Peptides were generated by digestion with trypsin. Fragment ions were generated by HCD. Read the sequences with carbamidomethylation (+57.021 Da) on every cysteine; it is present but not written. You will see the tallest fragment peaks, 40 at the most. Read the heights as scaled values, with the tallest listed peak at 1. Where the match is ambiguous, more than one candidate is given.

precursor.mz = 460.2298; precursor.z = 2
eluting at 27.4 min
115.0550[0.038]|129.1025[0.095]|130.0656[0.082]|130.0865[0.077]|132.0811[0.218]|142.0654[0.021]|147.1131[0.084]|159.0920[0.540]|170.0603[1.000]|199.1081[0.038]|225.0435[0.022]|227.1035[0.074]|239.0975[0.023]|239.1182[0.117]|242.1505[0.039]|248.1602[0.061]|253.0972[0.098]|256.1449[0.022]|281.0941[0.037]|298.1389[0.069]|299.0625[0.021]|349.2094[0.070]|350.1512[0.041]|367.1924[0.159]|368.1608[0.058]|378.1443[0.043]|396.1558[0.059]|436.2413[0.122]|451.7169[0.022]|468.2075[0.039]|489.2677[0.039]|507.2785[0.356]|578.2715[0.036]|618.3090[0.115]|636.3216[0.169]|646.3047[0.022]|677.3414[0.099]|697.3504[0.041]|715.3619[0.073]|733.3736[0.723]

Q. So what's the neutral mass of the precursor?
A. Evaluating 2 × (m/z − 1.00728) gives 918.445 Da.

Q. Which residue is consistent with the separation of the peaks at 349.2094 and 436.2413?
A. The gap amounts to 87.0319; the matching residue is serine (S) at residue mass 87.0320.

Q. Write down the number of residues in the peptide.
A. Its length is 8 residues.

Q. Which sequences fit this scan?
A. WPEASTTK (confident)

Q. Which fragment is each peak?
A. y7 at 733.3736, imm W at 159.0920, y5 at 507.2785, y6 at 636.3216, y7++ at 367.1924, y4 at 436.2413, y6-H2O at 618.3090, y1-H2O at 129.1025, y1 at 147.1131, y1-NH3 at 130.0865, internal PE at 227.1035, y7-H2O at 715.3619, y3 at 349.2094, internal PEA at 298.1389, y2 at 248.1602, y5-H2O at 489.2677, internal PE-CO at 199.1081, a2 at 256.1449, parent-NH3++ at 451.7169